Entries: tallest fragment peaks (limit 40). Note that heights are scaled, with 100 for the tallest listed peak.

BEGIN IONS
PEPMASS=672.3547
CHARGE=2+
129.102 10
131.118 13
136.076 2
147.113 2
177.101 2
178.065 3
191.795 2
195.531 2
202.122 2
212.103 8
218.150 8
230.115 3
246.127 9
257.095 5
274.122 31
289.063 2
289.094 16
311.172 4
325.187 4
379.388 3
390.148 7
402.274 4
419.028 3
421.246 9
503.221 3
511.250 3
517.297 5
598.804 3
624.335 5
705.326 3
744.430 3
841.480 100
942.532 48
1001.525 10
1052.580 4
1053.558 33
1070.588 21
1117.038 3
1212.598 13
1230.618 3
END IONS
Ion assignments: 129.10 -> y1-H2O, 147.11 -> y1, 212.10 -> int PN, 218.15 -> y2, 230.12 -> int QT, 246.13 -> a2, 274.12 -> b2, 325.19 -> int PNI, 390.15 -> int C(+57.02)QT, 402.27 -> y4, 421.25 -> y8²⁺, 503.22 -> b4, 511.25 -> int PNIDA, 517.30 -> y5, 624.34 -> int PNIDAL, 744.43 -> y7, 841.48 -> y8, 942.53 -> y9, 1052.58 -> y10-H2O, 1053.56 -> y10-NH3, 1070.59 -> y10, 1212.60 -> y11-H2O, 1230.62 -> y11
Match: IC(+57.02)QTPNIDALAK, almost certain, 99%
Modified residues: carbamidomethylation on C2 | Molecular formula: C57H98N16O19S | Theoretical neutral mass: 1342.6915 Da | Precursor error: +2.5 ppm | Precursor neutral mass: 1342.695 Da | Order taken from the database: N6-I7, A9-L10

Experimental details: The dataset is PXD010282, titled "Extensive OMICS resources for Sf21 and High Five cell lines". The study's record names Spodoptera frugiperda and Trichoplusia ni. The sample was digested using trypsin. Where isotope peaks gave a fragment's charge, it was converted to its singly charged m/z.